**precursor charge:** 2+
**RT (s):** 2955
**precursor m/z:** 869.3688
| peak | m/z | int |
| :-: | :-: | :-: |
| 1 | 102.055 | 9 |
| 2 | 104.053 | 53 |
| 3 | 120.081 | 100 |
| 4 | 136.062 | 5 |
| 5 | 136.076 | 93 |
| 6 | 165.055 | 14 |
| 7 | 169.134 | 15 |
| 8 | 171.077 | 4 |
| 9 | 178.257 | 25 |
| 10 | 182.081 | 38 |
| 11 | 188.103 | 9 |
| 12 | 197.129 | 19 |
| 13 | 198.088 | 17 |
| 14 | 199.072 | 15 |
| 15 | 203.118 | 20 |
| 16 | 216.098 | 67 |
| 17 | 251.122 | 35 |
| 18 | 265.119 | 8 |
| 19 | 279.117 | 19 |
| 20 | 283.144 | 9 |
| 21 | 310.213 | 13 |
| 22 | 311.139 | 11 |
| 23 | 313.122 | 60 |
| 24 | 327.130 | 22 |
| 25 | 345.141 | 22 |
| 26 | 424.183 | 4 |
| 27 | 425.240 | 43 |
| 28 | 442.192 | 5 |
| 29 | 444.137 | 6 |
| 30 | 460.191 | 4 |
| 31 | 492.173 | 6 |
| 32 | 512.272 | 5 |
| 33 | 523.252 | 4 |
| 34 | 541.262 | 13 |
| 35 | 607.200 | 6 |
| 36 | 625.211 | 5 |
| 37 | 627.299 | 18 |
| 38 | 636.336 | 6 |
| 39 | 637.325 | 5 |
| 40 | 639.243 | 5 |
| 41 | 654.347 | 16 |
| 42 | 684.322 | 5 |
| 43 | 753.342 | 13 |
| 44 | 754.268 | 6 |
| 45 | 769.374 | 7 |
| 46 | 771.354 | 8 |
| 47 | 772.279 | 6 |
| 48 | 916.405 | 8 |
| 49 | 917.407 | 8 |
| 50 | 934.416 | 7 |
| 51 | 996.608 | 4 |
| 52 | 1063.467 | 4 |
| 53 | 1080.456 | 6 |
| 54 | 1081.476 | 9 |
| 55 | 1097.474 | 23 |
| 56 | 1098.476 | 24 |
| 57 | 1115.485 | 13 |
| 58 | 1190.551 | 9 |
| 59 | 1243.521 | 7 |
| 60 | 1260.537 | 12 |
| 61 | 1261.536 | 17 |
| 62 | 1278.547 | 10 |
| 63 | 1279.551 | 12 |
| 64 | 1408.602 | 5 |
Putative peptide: NTEPVLDSDGSYFMY
Assignment confidence: confident
Molecular formula: C77H108N16O28S | Precursor mass error: -0.5 ppm | Neutral mass: 1736.723 Da | Termini: one end was not made by the enzyme
Identified fragments:
| m/z | ion |
|---|---|
| 102.055 | imm(E) |
| 104.053 | imm(M) |
| 120.081 | imm(F) |
| 136.076 | imm(Y) |
| 169.134 | int PV-CO |
| 182.081 | y1 |
| 188.103 | a2 |
| 197.129 | int PV |
| 198.088 | b2-H2O |
| 199.072 | b2-NH3 |
| 216.098 | b2 |
| 251.122 | int FM-CO |
| 279.117 | int FM |
| 283.144 | int YF-CO |
| 310.213 | int PVL |
| 311.139 | int YF |
| 313.122 | y2 |
| 327.130 | b3-H2O |
| 345.141 | b3 |
| 424.183 | b4-H2O |
| 425.240 | int PVLD |
| 442.192 | b4 |
| 460.191 | y3 |
| 512.272 | int PVLDS |
| 523.252 | b5-H2O |
| 541.262 | b5 |
| 627.299 | int PVLDSD |
| 636.336 | b6-H2O |
| 637.325 | b6-NH3 |
| 654.347 | b6 |
| 769.374 | b7 |
| 1097.474 | b11-H2O |
| 1098.476 | b11-H2O+i |
| 1115.485 | b11 |
| 1260.537 | b12-H2O |
| 1261.536 | b12-H2O+i |
| 1278.547 | b12 |
| 1279.551 | b12+i |
| 1408.602 | b13-NH3 |

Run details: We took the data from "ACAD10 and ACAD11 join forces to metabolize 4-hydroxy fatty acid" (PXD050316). The sample originates from Homo sapiens. Recorded for this sample: material: cell lysate affinity pull-down; extract: anti-HA pull-down. The digest was prepared with trypsin. Spectra from Orbitrap Fusion Lumos, fragmentation method HCD.